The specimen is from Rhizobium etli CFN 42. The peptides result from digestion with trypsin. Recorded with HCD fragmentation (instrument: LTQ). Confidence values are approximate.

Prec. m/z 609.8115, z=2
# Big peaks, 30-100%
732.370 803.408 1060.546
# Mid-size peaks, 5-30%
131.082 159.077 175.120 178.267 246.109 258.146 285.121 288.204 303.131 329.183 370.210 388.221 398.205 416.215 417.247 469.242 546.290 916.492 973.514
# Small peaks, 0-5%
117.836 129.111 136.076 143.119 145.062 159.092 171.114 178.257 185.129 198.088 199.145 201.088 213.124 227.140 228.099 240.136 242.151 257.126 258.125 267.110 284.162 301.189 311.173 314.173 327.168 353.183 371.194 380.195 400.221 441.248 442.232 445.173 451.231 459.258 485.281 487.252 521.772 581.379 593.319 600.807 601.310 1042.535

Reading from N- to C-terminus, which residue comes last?
Arginine (R).

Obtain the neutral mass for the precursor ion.
Take the m/z, subtract 1.00728, multiply what remains by 2, and you get 1217.608 Da.

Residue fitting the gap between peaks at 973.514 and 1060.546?
The spacing of 87.032 matches serine (S), whose residue mass is 87.032.

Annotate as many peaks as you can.
175.12: y1 +R
288.20: y2 +L
417.25: y3 +E
546.29: y4 +E
732.37: y5 +W
803.41: y6 +A
916.49: y7 +L
973.51: y8 +G
1060.55: y9 +S
159.08: b2 +SA
246.11: b3 +S
303.13: b4 +G
416.22: b5 +L
487.25: b6 +A
400.22: y3-NH3
1042.54: y9-H2O
521.77: y9-H2O^2
228.10: b3-H2O
285.12: b4-H2O
398.21: b5-H2O
469.24: b6-H2O
131.08: a2
388.22: a5
459.26: a6
600.81: precursor-H2O^2
143.12: int GL-CO
145.06: int SG
171.11: int GL
185.13: int LA
240.14: int SGL-H2O
242.15: int GLA
258.13: int AW
258.15: int SGL
329.18: int ASGL
445.17: int WEE
159.09: imm W
601.31: precursor-H2O^2+i

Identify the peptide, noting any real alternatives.
SASGLAWEELR
Probability: 99%

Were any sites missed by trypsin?
Count: 0.